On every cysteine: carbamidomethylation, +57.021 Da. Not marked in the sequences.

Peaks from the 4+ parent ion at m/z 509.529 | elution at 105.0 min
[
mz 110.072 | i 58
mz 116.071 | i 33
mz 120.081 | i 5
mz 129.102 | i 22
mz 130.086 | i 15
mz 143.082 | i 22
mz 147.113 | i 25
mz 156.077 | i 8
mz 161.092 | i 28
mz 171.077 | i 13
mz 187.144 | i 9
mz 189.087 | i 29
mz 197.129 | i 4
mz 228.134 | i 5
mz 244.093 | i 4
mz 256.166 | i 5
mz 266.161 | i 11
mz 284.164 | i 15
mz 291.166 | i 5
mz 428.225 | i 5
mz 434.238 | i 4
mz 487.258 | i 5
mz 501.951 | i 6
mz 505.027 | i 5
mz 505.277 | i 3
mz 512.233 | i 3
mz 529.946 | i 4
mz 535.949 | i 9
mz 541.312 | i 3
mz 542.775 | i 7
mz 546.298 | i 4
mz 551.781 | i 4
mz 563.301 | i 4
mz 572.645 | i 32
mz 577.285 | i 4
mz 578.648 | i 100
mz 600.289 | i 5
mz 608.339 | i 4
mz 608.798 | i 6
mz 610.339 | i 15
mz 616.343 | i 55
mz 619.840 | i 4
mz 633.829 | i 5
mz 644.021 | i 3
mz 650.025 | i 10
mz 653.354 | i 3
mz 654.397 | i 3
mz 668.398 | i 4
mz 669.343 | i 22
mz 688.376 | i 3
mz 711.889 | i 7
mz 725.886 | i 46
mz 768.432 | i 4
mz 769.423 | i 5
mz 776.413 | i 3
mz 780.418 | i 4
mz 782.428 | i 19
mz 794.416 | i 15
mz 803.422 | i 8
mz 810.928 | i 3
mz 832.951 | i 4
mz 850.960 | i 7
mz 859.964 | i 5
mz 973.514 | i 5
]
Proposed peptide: STLPDADREREAILAIHK (highly likely, 90%)
Explained intensity: 49%
Bonds covered: 6 of 17
Protein: Alpha-actinin-4 (ACTN4, O43707)
Protein positions: 575-592
Protein's organism: Homo sapiens
Residues whose order the peaks leave open: D5-D7, R8-H17
Ion assignments:
m/z 110.072: imm H
m/z 129.102: y1-H2O
m/z 130.086: y1-NH3
m/z 147.113: y1
m/z 161.092: a2
m/z 171.077: b2-H2O
m/z 189.087: b2
m/z 266.161: y2-H2O
m/z 434.238: y15^4
m/z 505.027: precursor-H2O^4
m/z 505.277: precursor-NH3^4
m/z 546.298: y14^3
m/z 578.648: y15^3
m/z 616.343: y16^3
m/z 650.025: y17^3
m/z 668.398: y11^2
m/z 810.928: b15-H2O^2

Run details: Species of origin: Homo sapiens. The sample: method: Q Exactive, LC-MS/MS. Digestion was done with trypsin. Spectra were acquired by HCD fragmentation.